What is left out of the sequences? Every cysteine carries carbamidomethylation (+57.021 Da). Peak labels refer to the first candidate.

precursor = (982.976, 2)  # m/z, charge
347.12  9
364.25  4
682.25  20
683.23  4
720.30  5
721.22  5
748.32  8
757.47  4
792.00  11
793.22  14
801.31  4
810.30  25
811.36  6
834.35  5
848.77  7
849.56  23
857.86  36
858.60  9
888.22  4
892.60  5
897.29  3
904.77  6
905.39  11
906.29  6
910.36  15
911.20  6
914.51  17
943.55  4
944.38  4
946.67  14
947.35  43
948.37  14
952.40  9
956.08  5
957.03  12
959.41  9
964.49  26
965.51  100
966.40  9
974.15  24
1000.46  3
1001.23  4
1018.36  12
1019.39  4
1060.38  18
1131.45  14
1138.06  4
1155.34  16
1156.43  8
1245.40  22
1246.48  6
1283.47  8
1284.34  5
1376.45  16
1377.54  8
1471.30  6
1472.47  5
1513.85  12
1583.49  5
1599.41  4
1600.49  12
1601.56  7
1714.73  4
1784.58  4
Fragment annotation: 682.25 (y_6), 810.30 (y_7), 947.35 (y_8), 1060.38 (y_9), 1131.45 (y_10), 1245.40 (y_11), 1376.45 (y_12), 1513.85 (y_13), 757.47 (y_13++), 1600.49 (y_14), 1714.73 (y_15), 857.86 (y_15++), 914.51 (y_16++), 720.30 (b_6), 834.35 (b_7), 905.39 (b_8), 1018.36 (b_9), 1155.34 (b_10), 1283.47 (b_11), 1784.58 (b_16), 793.22 (y_7-NH3), 1583.49 (y_14-NH3), 848.77 (y_15-H2O++), 347.12 (b_3-H2O), 888.22 (b_8-NH3), 1000.46 (b_9-H2O), 1001.23 (b_9-NH3), 974.15 (parent-H2O++), 683.23 (y_6 isotope), 811.36 (y_7 isotope), 906.29 (b_8 isotope), 948.37 (y_8 isotope), 1019.39 (b_9 isotope), 1156.43 (b_10 isotope), 1246.48 (y_11 isotope), 1284.34 (b_11 isotope), 1377.54 (y_12 isotope), 1601.56 (y_14 isotope)
Peptide call: HLNSHMNALHQGMQANR[Label:13C(6)]
Confidence: 0.99
Close rivals: -
Modified residues: a heavy SILAC label on R17
Molecular formula: C73[13C]6H127N31O24S2
Theoretical neutral mass: 1963.9313 Da
Explained intensity: 59%
Cleavages seen: 12 of 16
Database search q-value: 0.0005
From protein: Glucose-6-phosphate 1-dehydrogenase X (G6pdx, Q00612)
Organism: Mus musculus
Residues the ladder does not order: G12-N16

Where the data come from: In terms of species, the sample is from Mus musculus. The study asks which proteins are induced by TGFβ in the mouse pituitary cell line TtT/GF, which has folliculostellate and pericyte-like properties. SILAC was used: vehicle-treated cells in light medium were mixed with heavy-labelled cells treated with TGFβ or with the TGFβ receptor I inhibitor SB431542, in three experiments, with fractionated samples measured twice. The sample: strain: TtT/GF; material: cultured cells; silac mix: vehicle (light) and SB431542 TGFβ receptor I inhibitor (heavy); fraction: fraction 22. Peptides were generated by digestion with trypsin. Instrument: LTQ Orbitrap. MS2 resolution: low (0.5 m/z tolerance).